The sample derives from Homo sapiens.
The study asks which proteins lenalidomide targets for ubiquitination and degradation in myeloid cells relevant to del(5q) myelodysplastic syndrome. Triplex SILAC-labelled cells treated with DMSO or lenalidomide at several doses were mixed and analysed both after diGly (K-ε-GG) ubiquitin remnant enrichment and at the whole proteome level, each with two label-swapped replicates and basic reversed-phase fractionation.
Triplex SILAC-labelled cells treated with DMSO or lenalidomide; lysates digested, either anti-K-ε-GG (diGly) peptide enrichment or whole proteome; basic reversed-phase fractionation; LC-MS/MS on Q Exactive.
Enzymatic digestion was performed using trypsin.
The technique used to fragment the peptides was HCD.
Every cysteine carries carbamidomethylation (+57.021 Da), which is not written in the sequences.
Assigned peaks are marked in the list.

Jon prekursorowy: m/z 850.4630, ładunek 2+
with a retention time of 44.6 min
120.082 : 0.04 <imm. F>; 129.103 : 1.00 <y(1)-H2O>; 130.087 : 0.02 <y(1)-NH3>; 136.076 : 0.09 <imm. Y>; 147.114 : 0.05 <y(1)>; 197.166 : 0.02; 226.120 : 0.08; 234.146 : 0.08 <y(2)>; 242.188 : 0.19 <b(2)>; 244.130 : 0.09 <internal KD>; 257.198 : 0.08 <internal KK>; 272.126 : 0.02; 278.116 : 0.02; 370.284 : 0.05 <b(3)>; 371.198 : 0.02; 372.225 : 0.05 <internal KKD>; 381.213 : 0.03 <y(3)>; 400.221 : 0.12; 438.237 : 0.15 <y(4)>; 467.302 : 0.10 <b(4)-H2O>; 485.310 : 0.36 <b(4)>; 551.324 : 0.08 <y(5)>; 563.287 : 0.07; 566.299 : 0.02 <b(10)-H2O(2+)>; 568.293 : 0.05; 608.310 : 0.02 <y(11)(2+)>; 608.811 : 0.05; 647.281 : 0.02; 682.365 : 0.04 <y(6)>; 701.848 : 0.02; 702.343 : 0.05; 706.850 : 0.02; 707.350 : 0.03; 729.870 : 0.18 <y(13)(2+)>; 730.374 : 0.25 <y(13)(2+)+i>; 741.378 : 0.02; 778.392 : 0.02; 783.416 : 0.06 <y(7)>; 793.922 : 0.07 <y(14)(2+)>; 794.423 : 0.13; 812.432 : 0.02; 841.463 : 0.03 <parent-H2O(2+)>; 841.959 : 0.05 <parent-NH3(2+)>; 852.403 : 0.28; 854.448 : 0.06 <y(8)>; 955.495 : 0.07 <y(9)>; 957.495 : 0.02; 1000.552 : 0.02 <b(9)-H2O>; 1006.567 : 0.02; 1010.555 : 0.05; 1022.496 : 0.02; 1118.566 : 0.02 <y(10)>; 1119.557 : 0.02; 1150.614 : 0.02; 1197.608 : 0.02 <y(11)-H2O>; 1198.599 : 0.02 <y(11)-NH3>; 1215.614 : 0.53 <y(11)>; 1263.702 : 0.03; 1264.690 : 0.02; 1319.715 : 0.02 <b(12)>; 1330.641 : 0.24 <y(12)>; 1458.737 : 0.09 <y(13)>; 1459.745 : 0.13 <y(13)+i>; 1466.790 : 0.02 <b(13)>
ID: IKKDPYTATMIGFSK 99%
Chemical formula: C78H126N18O22S
Precursor error: +5.9 ppm
Bonds covered: 14 of 14
Taxon: Homo sapiens
Neutral mass: 1698.911 Da
Residues whose order the peaks leave open: none